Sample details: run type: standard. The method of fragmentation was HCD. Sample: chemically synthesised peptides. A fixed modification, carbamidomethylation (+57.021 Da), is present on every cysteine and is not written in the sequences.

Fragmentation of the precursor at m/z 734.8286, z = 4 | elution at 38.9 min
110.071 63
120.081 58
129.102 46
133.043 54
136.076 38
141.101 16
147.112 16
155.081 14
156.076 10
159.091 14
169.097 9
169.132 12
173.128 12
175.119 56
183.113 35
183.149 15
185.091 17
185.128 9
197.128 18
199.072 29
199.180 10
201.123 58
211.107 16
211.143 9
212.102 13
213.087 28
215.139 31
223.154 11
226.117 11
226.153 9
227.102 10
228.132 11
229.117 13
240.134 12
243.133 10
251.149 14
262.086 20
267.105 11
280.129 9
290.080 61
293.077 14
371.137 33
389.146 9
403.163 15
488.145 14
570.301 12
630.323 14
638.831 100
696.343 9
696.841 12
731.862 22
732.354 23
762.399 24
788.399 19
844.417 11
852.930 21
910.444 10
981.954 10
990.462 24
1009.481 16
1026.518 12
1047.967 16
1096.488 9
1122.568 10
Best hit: EVCELNPDCDELADHIGFQEAYRR
Reliability: confident, 99%
Not ruled out: none
Mods: only the fixed ones
Theoretical neutral mass: 2935.2865 Da
Residues whose order the peaks leave open: E1-V2, E4-N6, G17-R23
Fragment annotation: {"immonium H": 110.071, "immonium F": 120.081, "immonium C(cam)": 133.043, "immonium Y": 136.076, "y1": 175.119, "internal-PD-CO": 185.091, "internal-LA": 185.128, "a2": 201.123, "b2-H2O": 211.107, "internal-NP": 212.102, "internal-PD": 213.087, "internal-EL-CO": 215.139, "internal-HI-CO": 223.154, "internal-LN": 228.132, "b2": 229.117, "internal-EL": 243.133, "internal-HI": 251.149, "internal-CE-CO": 262.086, "internal-CE": 290.080, "b3-H2O": 371.137, "b3": 389.146, "internal-CEL": 403.163, "internal-PDCD": 488.145, "y9²⁺": 570.301, "y10-NH3²⁺": 630.323, "y10²⁺": 638.831, "y11²⁺": 696.343, "y11²⁺+i": 696.841, "y12²⁺": 731.862, "y13²⁺": 788.399, "y14-NH3²⁺": 844.417, "y14²⁺": 852.930, "y15²⁺": 910.444, "y16-NH3²⁺": 981.954, "y16²⁺": 990.462, "y8-NH3": 1009.481, "y8": 1026.518, "y17²⁺": 1047.967, "y18²⁺": 1096.488, "y9-NH3": 1122.568}